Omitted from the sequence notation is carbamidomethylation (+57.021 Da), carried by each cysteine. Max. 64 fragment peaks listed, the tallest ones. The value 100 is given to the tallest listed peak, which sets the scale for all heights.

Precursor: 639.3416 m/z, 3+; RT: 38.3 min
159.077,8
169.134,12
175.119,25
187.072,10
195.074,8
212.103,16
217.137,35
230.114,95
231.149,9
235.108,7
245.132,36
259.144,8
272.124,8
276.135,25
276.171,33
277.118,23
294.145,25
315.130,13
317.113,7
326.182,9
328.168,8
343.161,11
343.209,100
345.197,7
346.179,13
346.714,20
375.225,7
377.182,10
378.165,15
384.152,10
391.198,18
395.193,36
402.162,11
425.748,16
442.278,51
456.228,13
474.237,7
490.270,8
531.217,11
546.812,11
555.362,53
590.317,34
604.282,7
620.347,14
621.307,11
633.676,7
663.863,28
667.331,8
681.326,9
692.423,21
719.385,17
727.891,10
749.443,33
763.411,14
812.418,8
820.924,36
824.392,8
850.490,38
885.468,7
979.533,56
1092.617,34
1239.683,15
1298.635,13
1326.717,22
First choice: FKDAQSFIETGHLVPAR - 99%
Chemical formula: C87H134N24O25; Precursor mass error: +4.1 ppm; Share of listed intensity explained: 63%; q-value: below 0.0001; Species: Photorhabdus laumondii; Stretches of unproven order: P15-A16
Fragment assignments:
159.077,8 = int TG
169.134,12 = ?
175.119,25 = y1
187.072,10 = int DA
195.074,8 = ?
212.103,16 = ?
217.137,35 = ?
230.114,95 = ?
231.149,9 = ?
235.108,7 = int SF
245.132,36 = ?
259.144,8 = b2-NH3
272.124,8 = ?
276.135,25 = ?
276.171,33 = b2
277.118,23 = ?
294.145,25 = ?
315.130,13 = int DAQ
317.113,7 = ?
326.182,9 = y3-NH3
328.168,8 = ?
343.161,11 = ?
343.209,100 = y3
345.197,7 = ?
346.179,13 = ?
346.714,20 = y6^2
375.225,7 = y7^2
377.182,10 = ?
378.165,15 = ?
384.152,10 = ?
391.198,18 = b3
395.193,36 = ?
402.162,11 = int DAQS
425.748,16 = y8^2
442.278,51 = y4
456.228,13 = ?
474.237,7 = ?
490.270,8 = y9^2
531.217,11 = ?
546.812,11 = y10^2
555.362,53 = y5
590.317,34 = y16^3
604.282,7 = b11-NH3^2
620.347,14 = y11^2
621.307,11 = ?
633.676,7 = ?
663.863,28 = y12^2
667.331,8 = ?
681.326,9 = b12^2
692.423,21 = y6
719.385,17 = y13-NH3^2
727.891,10 = y13^2
749.443,33 = y7
763.411,14 = y14^2
812.418,8 = y15-NH3^2
820.924,36 = y15^2
824.392,8 = b7
850.490,38 = y8
885.468,7 = ?
979.533,56 = y9
1092.617,34 = y10
1239.683,15 = y11
1298.635,13 = ?
1326.717,22 = y12

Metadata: Material from Photorhabdus laumondii was analysed. enzyme=trypsin. MS used: Q Exactive.